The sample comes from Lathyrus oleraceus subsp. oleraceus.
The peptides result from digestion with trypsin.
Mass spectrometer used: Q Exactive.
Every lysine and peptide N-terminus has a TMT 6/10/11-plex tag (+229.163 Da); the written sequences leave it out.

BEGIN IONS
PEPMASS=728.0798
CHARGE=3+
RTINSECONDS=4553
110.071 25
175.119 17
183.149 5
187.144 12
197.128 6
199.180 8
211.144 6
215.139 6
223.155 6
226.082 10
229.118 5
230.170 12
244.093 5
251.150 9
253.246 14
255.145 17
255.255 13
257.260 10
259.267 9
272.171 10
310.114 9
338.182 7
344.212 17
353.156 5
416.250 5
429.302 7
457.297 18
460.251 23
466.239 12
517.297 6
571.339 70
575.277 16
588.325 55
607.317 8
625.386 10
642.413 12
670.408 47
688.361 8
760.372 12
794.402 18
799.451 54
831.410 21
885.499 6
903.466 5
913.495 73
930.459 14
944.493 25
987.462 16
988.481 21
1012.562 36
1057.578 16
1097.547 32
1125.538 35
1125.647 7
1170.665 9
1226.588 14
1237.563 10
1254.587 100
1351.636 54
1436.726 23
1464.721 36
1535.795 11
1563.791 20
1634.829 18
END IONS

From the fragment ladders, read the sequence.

Precursor neutral mass is 2181.218 Da (m/z 728.0798, charge state 3+).

y series, read from the C-terminus, beginning at water plus a proton (19.018):
y1 175.119: +156.101 = R
y2 338.182: +163.063 = Y
y4 588.325: +250.143 = a gap that could be H + L/I
y6 760.372: +172.047 = a gap that could be D + G
y7 831.410: +71.038 = A
y8 944.493: +113.083 = L/I
y9 1057.578: +113.085 = L/I
y10 1170.665: +113.087 = L/I
Step from the final y ion to the whole peptide (MH+): 1011.56 = a gap of unknown composition

b ions: N-terminus first, starting mass one proton (1.007):
b1 344.212: +343.205 = N with the terminal +229.16
b2 457.297: +113.085 = L/I
b3 571.339: +114.042 = N
b4 670.408: +99.069 = V
b5 799.451: +129.043 = E
b6 913.495: +114.044 = N
b7 1012.562: +99.067 = V
b8 1125.647: +113.085 = L/I

The steps fix NLNVENVLLLA[172.047 Da][250.143 Da]YR, where a mass stands for residues that they leave open. I and L are not distinguished.

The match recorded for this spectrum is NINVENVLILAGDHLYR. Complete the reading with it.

172.047: GD, 172.048 by calculation
250.143: HL, 250.143 by calculation
Total: 2181.211 Da calculated, 2181.218 Da from the precursor.

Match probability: 99%
Annotation:
175.12 → y1
338.18 → y2
588.33 → y4
760.37 → y6
831.41 → y7
944.49 → y8
1057.58 → y9
1170.67 → y10
344.21 → b1
457.30 → b2
571.34 → b3
670.41 → b4
799.45 → b5
913.50 → b6
1012.56 → b7
1125.65 → b8
429.30 → a2
642.41 → a4
885.50 → a6
223.16 → internal-HL-CO
226.08 → internal-EN-H2O
229.12 → internal-VE
244.09 → internal-EN
251.15 → internal-HL
310.11 → internal-GDH
110.07 → H immonium
230.17 → tag ion